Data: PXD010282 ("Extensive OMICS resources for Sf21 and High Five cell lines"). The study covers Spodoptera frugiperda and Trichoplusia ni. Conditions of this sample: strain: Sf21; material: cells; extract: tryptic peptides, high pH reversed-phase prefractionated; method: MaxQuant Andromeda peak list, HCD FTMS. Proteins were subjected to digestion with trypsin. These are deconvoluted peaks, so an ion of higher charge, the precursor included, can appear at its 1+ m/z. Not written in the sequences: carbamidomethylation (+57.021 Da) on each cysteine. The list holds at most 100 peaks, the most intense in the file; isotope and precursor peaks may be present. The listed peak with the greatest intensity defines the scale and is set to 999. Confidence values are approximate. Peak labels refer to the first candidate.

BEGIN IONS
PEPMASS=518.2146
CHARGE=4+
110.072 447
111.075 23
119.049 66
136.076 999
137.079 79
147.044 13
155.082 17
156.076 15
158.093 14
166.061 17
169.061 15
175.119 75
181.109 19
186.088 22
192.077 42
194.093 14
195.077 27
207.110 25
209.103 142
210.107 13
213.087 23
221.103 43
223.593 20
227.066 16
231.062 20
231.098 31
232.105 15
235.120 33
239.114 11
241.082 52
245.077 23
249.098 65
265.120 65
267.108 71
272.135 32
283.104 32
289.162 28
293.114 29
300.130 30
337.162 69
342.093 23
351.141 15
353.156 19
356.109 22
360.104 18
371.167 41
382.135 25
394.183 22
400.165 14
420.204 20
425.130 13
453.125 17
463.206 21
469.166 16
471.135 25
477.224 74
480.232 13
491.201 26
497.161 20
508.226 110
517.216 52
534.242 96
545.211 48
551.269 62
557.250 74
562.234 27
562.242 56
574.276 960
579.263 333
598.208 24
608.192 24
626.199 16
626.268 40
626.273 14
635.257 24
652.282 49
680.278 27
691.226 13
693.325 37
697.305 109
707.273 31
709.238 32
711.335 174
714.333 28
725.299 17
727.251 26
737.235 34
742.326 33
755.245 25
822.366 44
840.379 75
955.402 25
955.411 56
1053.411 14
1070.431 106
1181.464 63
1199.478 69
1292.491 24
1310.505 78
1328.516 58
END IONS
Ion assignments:
m/z 175.119: y1 +R
m/z 289.162: y2 +N
m/z 420.204: y3 +M
m/z 477.224: y4 +G
m/z 239.114: y4^2
m/z 574.276: y5 +P
m/z 711.335: y6 +H
m/z 840.379: y7 +E
m/z 955.402: y8 +D
m/z 1070.431: y9 +D
m/z 1199.478: y10 +E
m/z 1328.516: y11 +E
m/z 209.103: b2 +AH
m/z 337.162: b3 +Q
m/z 394.183: b4 +G
m/z 508.226: b5 +N
m/z 579.263: b6 +A
m/z 742.326: b7 +Y
m/z 158.093: y1-NH3
m/z 272.135: y2-NH3
m/z 557.250: y5-NH3
m/z 822.366: y7-H2O
m/z 1053.411: y9-NH3
m/z 1181.464: y10-H2O
m/z 1310.505: y11-H2O
m/z 491.201: b5-NH3
m/z 562.234: b6-NH3
m/z 725.299: b7-NH3
m/z 181.109: a2
m/z 480.232: a5
m/z 551.269: a6
m/z 714.333: a7
m/z 155.082: int. PG
m/z 186.088: int. QG
m/z 227.066: int. ED-H2O
m/z 231.062: int. DD
m/z 235.120: int. HP
m/z 245.077: int. ED
m/z 249.098: int. EH-H2O
m/z 265.120: int. YE-CO
m/z 267.108: int. EH
m/z 293.114: int. YE
m/z 300.130: int. QGN
m/z 342.093: int. EDD-H2O
m/z 360.104: int. EDD
m/z 371.167: int. QGNA
m/z 382.135: int. DEH
m/z 400.165: int. PGMN
m/z 497.161: int. DDEH
m/z 110.072: imm. H
m/z 136.076: imm. Y
m/z 111.075: imm. H+i
m/z 137.079: imm. Y+i
m/z 210.107: b2+i
Match: AHQGNAYEEDDEHPGMNR (almost certain)
Mods: none
Formula: C83H120N28O33S
Theoretical neutral mass: 2068.8293 Da
Mass error: -0.0 ppm
Neutral mass: 2068.829 Da
Stretches of unproven order: A1-H2